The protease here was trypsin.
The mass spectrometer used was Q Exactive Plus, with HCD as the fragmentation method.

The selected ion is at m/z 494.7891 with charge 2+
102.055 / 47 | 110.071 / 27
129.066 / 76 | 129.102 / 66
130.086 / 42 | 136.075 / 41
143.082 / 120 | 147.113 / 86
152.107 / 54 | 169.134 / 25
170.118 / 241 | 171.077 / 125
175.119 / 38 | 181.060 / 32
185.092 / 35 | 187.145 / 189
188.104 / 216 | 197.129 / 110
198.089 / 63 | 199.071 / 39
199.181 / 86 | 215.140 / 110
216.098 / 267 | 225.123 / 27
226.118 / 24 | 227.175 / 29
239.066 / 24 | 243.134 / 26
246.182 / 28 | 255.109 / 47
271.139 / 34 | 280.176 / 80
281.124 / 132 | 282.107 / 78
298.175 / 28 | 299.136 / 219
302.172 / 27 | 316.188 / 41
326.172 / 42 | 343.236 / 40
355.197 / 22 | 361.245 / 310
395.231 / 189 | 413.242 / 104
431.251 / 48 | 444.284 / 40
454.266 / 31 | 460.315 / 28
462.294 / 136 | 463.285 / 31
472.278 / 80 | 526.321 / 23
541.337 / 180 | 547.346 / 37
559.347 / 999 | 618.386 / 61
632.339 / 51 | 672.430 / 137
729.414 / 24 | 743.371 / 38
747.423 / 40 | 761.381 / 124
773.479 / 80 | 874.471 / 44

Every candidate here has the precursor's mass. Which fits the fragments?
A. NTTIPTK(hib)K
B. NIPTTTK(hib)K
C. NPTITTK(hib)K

NTTIPTK(hib)K, option A. In terms of matched b and y ions, the counts are 8 for A, 3 for B and 3 for C.

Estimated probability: 90%
Peak assignments:
mz,ion
147.113,y1 +K
361.245,y2 +K(hib)
462.294,y3 +T
559.347,y4 +P
280.176,y4^2+
672.430,y5 +I
773.479,y6 +T
216.098,b2 +NT
129.102,y1-H2O
130.086,y1-NH3
343.236,y2-H2O
444.284,y3-H2O
541.337,y4-H2O
198.089,b2-H2O
199.071,b2-NH3
299.136,b3-H2O
188.104,a2
187.145,int. TI-CO
197.129,int. TI-H2O
215.140,int. TI
298.175,int. TK(hib)-H2O
316.188,int. TK(hib)
395.231,int. PTK(hib)-H2O
413.242,int. PTK(hib)